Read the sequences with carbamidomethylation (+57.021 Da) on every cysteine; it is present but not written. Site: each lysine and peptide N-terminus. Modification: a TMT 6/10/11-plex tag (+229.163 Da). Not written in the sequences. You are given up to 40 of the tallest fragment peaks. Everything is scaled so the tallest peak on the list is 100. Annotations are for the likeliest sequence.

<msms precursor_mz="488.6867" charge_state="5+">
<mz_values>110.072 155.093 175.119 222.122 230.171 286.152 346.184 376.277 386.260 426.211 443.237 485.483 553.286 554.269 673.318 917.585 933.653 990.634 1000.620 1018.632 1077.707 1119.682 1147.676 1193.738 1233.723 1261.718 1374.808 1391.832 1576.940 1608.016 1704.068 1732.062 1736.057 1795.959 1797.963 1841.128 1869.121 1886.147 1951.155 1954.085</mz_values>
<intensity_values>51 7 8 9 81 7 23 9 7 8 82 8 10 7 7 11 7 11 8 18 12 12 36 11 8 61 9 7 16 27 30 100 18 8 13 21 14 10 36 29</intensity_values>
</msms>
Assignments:
mz,ion
1732.062,b10
443.237,y5
230.171,tag ion
1261.718,b8
110.072,imm(H)
1147.676,b7
1704.068,a10
346.184,y4
1841.128,a11
1018.632,b6
1869.121,b11
1119.682,a7
990.634,a6
917.585,b5
222.122,y5(2+)
1374.808,b9
1233.723,a8
175.119,y1
1000.620,b6-H2O
426.211,y5-NH3
554.269,y6-NH3
286.152,y6(2+)
Proposed sequence: SKVGSTENIKHQPGGGR 0.99
Monoisotopic mass: 2438.3962 Da | Precursor mass error: +0.4 ppm | Intensity explained: 72% | Cleavages seen: 10 of 16 | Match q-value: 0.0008 | Species: Homo sapiens

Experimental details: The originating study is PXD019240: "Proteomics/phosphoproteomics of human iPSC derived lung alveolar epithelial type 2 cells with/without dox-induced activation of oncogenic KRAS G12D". Sample: Homo sapiens. Experimental condition: strain: iPSC line with NKX2-1 GFP and SFTPC tdTomato reporters; material: iPSC-derived alveolar epithelial type 2 cells; genotype: doxycycline-inducible KRAS G12D in AAVS1; extract: whole proteome; tmt mix: doxycycline vs vehicle. Proteolysis was carried out with trypsin. Data were collected on Q Exactive HF-X. Fragments with a clear isotope pattern were recalculated as singly charged ions.